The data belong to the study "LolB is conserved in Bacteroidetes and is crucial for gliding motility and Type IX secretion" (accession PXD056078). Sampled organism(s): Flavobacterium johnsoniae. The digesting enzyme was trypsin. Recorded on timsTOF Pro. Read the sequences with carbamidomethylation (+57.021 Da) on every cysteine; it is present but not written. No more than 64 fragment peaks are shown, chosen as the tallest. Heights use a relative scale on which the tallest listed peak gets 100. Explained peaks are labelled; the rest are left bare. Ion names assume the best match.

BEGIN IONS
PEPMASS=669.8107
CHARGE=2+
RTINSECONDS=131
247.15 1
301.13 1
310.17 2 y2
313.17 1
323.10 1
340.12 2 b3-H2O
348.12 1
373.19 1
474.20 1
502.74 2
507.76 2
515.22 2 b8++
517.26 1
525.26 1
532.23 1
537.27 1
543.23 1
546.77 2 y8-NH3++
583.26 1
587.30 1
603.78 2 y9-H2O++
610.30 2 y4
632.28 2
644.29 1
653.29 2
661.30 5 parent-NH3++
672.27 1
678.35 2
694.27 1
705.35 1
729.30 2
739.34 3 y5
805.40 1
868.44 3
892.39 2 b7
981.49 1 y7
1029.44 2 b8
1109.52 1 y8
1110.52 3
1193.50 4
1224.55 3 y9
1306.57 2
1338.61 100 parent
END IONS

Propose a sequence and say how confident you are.
1) NDQNKEYHYK (prob. 0.99)

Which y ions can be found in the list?
y2, y4, y5, y7, y8 and y9.

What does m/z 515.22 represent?
Assignment for m/z 515.22: b8++, i.e. the first 8 residues (NDQNKEYH), charge 2+.

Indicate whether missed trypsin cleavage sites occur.
The enzyme failed to cut after K5, giving a count of 1.